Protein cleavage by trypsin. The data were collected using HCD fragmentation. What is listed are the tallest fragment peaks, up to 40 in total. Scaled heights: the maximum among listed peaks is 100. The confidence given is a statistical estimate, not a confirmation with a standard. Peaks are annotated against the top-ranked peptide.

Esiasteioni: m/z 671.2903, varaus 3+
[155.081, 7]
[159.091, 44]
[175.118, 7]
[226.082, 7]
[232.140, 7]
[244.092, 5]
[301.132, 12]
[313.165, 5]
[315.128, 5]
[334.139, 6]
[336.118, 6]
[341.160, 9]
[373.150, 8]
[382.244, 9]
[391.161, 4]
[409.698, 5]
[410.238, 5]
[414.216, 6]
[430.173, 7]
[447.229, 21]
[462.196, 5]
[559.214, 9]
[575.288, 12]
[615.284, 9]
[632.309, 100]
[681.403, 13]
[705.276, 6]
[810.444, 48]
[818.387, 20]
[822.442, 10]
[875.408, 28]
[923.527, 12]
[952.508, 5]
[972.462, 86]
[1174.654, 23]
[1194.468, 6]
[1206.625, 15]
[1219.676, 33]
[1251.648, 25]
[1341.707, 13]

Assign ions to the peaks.
155.081 [int(PG)] | 159.091 [immonium W] | 175.118 [y1] | 226.082 [b2-H2O] | 232.140 [y2] | 244.092 [b2] | 315.128 [int(GEQ)] | 334.139 [int(FGE)] | 336.118 [int(YGD)] | 341.160 [int(PGW)] | 373.150 [b3-H2O] | 391.161 [b3] | 409.698 [y7(2+)] | 430.173 [b4-H2O] | 447.229 [y4] | 462.196 [int(FGEQ)] | 559.214 [b5-H2O] | 575.288 [y5] | 615.284 [y6-NH3] | 632.309 [y6] | 705.276 [b6] | 818.387 [y7] | 875.408 [y8] | 972.462 [y9] | 1194.468 [b11]

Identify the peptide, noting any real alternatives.
  ENFGEQYGDPGWGQSQGR | 0.99

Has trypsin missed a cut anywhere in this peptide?
None.

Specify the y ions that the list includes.
y1, y2, y4, y5, y6, y7, y8 and y9.